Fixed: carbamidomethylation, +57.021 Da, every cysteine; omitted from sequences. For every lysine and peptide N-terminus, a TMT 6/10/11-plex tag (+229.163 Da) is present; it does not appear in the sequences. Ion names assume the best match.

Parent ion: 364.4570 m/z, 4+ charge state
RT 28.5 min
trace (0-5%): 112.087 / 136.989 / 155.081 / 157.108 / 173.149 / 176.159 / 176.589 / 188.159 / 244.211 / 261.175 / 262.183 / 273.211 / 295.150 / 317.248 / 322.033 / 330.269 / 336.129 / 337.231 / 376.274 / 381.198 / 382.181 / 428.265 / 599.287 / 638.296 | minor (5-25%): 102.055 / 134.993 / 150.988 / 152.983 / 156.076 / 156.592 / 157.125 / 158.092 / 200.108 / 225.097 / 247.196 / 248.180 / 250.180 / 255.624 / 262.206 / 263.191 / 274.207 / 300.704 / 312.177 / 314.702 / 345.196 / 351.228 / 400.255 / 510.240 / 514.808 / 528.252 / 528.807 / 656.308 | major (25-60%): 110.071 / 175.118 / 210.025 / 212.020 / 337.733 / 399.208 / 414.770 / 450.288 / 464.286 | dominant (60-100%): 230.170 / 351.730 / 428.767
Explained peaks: 175.118 -> y1 +R; 312.177 -> y2 +H; 156.592 -> y2++; 399.208 -> y3 +S; 200.108 -> y3++; 528.252 -> y4 +E; 599.287 -> y5 +A; 656.308 -> y6 +G; 345.196 -> b1 +D; 351.730 -> b2++ +K; 400.255 -> b3++ +P; 428.767 -> b4++ +G; 464.286 -> b5++ +A; 528.807 -> b6++ +E; 157.108 -> y1-H2O; 158.092 -> y1-NH3; 295.150 -> y2-NH3; 381.198 -> y3-H2O; 382.181 -> y3-NH3; 510.240 -> y4-H2O; 255.624 -> y4-H2O++; 638.296 -> y6-H2O; 155.081 -> internal-PG; 225.097 -> internal-SH; 102.055 -> imm(E); 110.071 -> imm(H); 112.087 -> imm(R-NH3); 230.170 -> cleaved tag
Best match: DKPGAESHR 99%
Elemental formula: C56[13C]8H105N17[15N]2O19
Calculated mass: 1453.8043 Da
Explained intensity: 61%
Backbone bonds with an ion: 8 of 8
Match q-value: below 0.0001
Source protein: Nck-associated protein 1-like (Nckap1l, Q8K1X4)
Position in protein: 659-667
Organism: Mus musculus
Order not fixed by the main ion series: none

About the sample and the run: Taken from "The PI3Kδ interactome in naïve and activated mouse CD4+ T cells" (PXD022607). Source organism: Mus musculus. Conditions of this sample: material: CD4+ T cell blasts; extract: streptavidin affinity purification; mixed: p110δ-AviTag vs control pull-down, unstimulated vs TCR-stimulated. Proteins were digested with trypsin. Recorded with HCD fragmentation (instrument: Q Exactive Plus).